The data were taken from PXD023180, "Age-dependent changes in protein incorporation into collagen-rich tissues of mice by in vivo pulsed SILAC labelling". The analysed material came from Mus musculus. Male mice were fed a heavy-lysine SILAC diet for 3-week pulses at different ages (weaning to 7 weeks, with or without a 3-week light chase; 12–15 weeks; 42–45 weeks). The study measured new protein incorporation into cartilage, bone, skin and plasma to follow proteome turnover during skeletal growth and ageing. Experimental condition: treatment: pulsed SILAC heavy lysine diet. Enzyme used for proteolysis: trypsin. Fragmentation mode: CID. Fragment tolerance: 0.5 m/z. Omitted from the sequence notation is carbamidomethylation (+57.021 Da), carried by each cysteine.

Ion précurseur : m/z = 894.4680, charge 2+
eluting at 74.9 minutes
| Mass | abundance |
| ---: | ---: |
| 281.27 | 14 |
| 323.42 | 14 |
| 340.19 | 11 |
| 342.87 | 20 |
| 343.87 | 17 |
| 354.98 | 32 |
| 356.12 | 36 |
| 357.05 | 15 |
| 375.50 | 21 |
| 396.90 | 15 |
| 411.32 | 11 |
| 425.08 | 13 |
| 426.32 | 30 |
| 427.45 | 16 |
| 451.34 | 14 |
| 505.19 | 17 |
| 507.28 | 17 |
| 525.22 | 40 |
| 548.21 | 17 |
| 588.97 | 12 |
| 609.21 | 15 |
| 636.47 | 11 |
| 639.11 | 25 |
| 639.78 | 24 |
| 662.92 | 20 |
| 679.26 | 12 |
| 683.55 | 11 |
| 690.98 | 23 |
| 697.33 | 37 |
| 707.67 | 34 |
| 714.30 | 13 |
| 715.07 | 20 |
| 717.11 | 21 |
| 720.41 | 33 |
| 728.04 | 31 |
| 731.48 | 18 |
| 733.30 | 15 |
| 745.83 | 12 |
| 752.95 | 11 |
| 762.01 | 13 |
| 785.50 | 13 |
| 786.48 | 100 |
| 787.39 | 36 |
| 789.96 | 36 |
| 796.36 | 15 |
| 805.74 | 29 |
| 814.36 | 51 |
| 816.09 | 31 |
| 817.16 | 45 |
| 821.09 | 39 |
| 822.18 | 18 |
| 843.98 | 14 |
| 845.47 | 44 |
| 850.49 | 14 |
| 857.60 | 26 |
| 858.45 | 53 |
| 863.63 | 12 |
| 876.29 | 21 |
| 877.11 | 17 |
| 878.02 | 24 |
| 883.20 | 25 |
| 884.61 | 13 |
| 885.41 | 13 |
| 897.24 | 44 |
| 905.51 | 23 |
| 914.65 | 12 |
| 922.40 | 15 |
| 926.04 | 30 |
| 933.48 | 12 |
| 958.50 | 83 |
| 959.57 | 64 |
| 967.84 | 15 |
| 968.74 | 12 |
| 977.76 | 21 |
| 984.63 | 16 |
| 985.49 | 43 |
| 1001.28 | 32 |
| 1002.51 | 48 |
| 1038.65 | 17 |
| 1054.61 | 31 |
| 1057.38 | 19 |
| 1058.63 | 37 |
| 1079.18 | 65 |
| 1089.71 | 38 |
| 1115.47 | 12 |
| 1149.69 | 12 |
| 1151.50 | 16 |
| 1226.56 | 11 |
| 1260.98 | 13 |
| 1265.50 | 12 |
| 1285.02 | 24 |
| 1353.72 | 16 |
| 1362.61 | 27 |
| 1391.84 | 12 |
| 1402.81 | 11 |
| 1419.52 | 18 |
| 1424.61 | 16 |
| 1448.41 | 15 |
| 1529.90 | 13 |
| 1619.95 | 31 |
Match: NFLENLVTAFNVGSEK(+6), 99%
Modified residues: a heavy SILAC label on K16 | Molecular formula: C74[13C]6H124N20O26 | Precursor mass error: +1.0 ppm | Intensity explained: 25% | Backbone bonds with an ion: 8 of 15 | Organism: Mus musculus | Stretches of unproven order: N1-L3, E4-L6, G13-K16
Fragment annotation: 426.32: y4; 525.22: y5; 639.11: y6; 786.48: y7; 857.60: y8; 958.50: y9; 1057.38: y10; 707.67: y13^2; 731.48: b6; 1002.51: b9; 1149.69: b10; 1362.61: b12; 507.28: y5-18; 714.30: b6-17; 984.63: b9-18; 787.39: y7 iso1; 959.57: y9 iso1